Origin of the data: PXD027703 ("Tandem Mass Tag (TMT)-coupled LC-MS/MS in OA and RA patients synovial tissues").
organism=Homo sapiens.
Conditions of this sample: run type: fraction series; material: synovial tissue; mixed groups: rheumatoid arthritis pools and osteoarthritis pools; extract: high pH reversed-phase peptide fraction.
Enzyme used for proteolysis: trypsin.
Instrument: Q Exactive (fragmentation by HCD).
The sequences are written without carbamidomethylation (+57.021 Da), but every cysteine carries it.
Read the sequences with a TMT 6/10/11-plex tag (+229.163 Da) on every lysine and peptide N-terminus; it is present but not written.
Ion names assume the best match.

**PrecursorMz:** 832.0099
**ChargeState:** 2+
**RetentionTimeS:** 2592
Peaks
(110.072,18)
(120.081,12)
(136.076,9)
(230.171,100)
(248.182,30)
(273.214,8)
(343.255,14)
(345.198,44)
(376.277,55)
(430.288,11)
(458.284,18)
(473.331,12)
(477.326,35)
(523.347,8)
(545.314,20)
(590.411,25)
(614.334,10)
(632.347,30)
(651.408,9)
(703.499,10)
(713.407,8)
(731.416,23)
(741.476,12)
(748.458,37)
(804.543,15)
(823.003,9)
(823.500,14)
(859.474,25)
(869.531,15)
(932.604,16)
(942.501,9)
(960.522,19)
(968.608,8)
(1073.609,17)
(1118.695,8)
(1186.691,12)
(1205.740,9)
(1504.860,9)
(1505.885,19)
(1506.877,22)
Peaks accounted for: 376.28 [y1 +K]; 477.33 [y2 +T]; 590.41 [y3 +L]; 703.50 [y4 +L]; 804.54 [y5 +T]; 932.60 [y6 +Q]; 1118.70 [y8 +SV]; 1205.74 [y9 +S]; 345.20 [b1 +D]; 458.28 [b2 +L]; 545.31 [b3 +S]; 632.35 [b4 +S]; 731.42 [b5 +V]; 859.47 [b6 +Q]; 960.52 [b7 +T]; 1073.61 [b8 +L]; 1186.69 [b9 +L]; 614.33 [b4-H2O]; 713.41 [b5-H2O]; 430.29 [a2]; 823.00 [precursor-H2O++]; 823.50 [precursor-NH3++]; 230.17 [intact tag]
Suggested sequence: DLSSVQTLLTK, probability 99%
Monoisotopic mass: 1661.9969 Da
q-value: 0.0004
Order not fixed by the main ion series: none